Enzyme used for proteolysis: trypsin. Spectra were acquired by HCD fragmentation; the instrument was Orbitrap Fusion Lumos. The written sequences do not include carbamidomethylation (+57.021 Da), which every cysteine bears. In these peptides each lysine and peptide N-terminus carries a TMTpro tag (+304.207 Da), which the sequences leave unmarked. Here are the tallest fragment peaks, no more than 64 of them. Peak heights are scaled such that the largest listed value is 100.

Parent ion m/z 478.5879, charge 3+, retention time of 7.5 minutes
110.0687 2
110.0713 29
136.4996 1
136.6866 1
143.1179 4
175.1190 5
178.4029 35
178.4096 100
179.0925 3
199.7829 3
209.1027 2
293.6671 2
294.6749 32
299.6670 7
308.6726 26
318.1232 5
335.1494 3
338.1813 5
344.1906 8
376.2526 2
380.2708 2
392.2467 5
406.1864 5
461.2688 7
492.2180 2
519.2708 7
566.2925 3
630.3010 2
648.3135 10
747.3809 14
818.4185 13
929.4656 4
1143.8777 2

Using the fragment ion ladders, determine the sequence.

Given a precursor m/z of 478.5879 and a charge of 3+, the neutral mass equals 1432.742 Da.

Starting from water plus a proton (19.018), the y series reads from the C-terminus:
y1 175.1190: +156.1012 = R
y2 335.1494: +160.0304 = C(+57.02)
y3 406.1864: +71.0370 = A
y4 519.2708: +113.0844 = L/I
y5 648.3135: +129.0427 = E
y6 747.3809: +99.0674 = V
y7 818.4185: +71.0376 = A
MH+ - last y ion: 615.33 = an open gap

Combined: {615.33}AVELACR. These steps give only the mass of each gap. Each L may be isoleucine.

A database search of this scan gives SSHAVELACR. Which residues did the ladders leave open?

[TMTpro]-SSH accounts for the 615.33 gap (calc. 615.330).
Total: 1432.742 Da calculated, 1432.742 Da from the precursor.

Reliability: high, 99%
Ions assigned: 110.07 = immonium H, 175.12 = y1, 209.10 = internal-HA, 299.67 = b3-18^2, 308.67 = b3^2, 318.12 = y2-17, 335.15 = y2, 344.19 = b4^2, 392.25 = b1, 406.19 = y3, 461.27 = b2-18, 519.27 = y4, 630.30 = y5-18, 648.31 = y5, 747.38 = y6, 818.42 = y7